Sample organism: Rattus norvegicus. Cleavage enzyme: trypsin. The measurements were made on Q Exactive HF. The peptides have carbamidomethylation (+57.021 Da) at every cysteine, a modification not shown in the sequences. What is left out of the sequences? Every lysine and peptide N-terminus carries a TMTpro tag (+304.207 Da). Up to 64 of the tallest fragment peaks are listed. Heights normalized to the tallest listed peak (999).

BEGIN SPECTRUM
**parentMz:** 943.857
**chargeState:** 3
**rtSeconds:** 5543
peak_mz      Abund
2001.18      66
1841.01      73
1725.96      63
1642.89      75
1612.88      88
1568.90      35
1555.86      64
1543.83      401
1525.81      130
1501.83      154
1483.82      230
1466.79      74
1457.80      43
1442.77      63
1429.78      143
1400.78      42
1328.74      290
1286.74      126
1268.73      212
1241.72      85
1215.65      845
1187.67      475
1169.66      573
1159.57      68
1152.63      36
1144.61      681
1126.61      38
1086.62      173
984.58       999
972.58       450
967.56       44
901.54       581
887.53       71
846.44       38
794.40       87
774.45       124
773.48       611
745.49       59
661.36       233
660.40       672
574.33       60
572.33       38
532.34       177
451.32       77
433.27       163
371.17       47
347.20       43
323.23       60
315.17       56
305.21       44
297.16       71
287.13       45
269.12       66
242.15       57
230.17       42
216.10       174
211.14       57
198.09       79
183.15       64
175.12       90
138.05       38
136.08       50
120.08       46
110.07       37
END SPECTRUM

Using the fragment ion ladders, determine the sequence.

The 3+ precursor ion, m/z 943.857, has neutral mass 2828.549 Da.

Start at 19.018 (water plus a proton) and follow the y series from the C-terminus:
y1 175.12: +156.10 = R
y3 347.20: +172.08 = perhaps A + T (order unknown)
y5 574.33: +227.13 = perhaps A + R, or L/I + N, or Q + V (order unknown)
y6 661.36: +87.03 = S
y7 774.45: +113.09 = L/I
y8 887.53: +113.08 = L/I
y9 984.58: +97.05 = P
y10 1144.61: +160.03 = C(+57.02)
y11 1215.65: +71.04 = A
y12 1328.74: +113.09 = L/I
y13 1429.78: +101.04 = T
y14 1543.83: +114.05 = N
y15 1642.89: +99.06 = V
MH+ - last y ion: 1186.67 = residues left unassigned

With a proton (1.007) as the starting point, the b ladder from the N-terminus reads:
b1 433.27: +432.26 = Q with the terminal +304.21
b2 532.34: +99.07 = V
b3 660.40: +128.06 = Q
b4 773.48: +113.08 = L/I
b5 901.54: +128.06 = Q
b6 972.58: +71.04 = A
b7 1086.62: +114.04 = N
b8 1187.67: +101.05 = T
b9 1286.74: +99.07 = V
b10 1400.78: +114.04 = N
b11 1501.83: +101.05 = T

Putting the steps together: QVQLQANTVNTLACPLLS[227.13][172.08]R. This is not a full sequence. L = Leu or Ile.

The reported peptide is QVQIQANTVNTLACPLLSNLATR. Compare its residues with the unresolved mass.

227.13: NL, 227.127 by calculation
172.08: AT, 172.085 by calculation
Its calculated mass is 2828.550 Da, and the precursor gives 2828.549.

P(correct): 99%
Annotation: 175.12 = y1 | 347.20 = y3 | 574.33 = y5 | 661.36 = y6 | 774.45 = y7 | 887.53 = y8 | 984.58 = y9 | 1144.61 = y10 | 1215.65 = y11 | 1328.74 = y12 | 1429.78 = y13 | 1543.83 = y14 | 1642.89 = y15 | 433.27 = b1 | 532.34 = b2 | 660.40 = b3 | 773.48 = b4 | 901.54 = b5 | 972.58 = b6 | 1086.62 = b7 | 1187.67 = b8 | 1286.74 = b9 | 1400.78 = b10 | 1501.83 = b11 | 967.56 = y9-NH3 | 1126.61 = y10-H2O | 1525.81 = y14-H2O | 1169.66 = b8-H2O | 1268.73 = b9-H2O | 1483.82 = b11-H2O | 745.49 = a4 | 183.15 = internal-PL-CO | 198.09 = internal-NT-H2O | 211.14 = internal-PL | 216.10 = internal-NT | 242.15 = internal-QI | 269.12 = internal-ANT-H2O | 287.13 = internal-ANT | 297.16 = internal-NTV-H2O | 315.17 = internal-NTV | 371.17 = internal-CPL | 305.21 = whole tag